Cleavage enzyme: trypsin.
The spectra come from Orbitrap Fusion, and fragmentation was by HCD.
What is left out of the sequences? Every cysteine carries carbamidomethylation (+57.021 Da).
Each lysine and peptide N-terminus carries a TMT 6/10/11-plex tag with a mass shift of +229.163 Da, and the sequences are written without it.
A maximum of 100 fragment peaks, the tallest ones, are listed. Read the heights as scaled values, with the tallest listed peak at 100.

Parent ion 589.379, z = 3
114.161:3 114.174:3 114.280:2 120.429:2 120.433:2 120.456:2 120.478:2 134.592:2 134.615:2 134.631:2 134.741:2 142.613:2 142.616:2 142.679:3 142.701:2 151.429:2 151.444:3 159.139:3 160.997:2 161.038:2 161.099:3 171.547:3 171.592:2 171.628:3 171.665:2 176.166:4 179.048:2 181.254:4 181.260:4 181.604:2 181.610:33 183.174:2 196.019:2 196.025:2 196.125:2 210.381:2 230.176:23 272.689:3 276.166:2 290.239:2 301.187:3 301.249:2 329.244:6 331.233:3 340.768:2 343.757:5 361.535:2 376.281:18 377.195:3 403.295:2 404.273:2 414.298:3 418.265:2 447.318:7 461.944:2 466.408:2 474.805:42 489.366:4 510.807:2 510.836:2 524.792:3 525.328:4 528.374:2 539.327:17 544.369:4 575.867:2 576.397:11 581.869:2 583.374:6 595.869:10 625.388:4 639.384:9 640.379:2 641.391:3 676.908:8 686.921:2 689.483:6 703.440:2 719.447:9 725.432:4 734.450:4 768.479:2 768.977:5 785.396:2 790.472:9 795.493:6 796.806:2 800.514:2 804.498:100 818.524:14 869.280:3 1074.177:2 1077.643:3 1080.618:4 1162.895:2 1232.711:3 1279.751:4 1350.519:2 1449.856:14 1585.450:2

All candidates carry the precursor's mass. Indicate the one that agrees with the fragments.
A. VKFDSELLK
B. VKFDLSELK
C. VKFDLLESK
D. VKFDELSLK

Which one? D, VKFDELSLK. b and y ions matched to peaks: 9 for A, 9 for B, 7 for C and 14 for D.

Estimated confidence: near certain
Fragment ions:
y1 +K: 376.281
y2 +L: 489.366
y3 +S: 576.397
y4 +L: 689.483
y5 +E: 818.524
y7 +FD: 1080.618
y8^2 +K: 719.447
b1 +V: 329.244
b2^2 +K: 343.757
b4^2 +FD: 474.805
b5 +E: 1077.643
b5^2: 539.327
b6^2 +L: 595.869
b7^2 +S: 639.384
y5-H2O: 800.514
b8-H2O^2: 686.921
a1: 301.249
prec-H2O^3: 583.374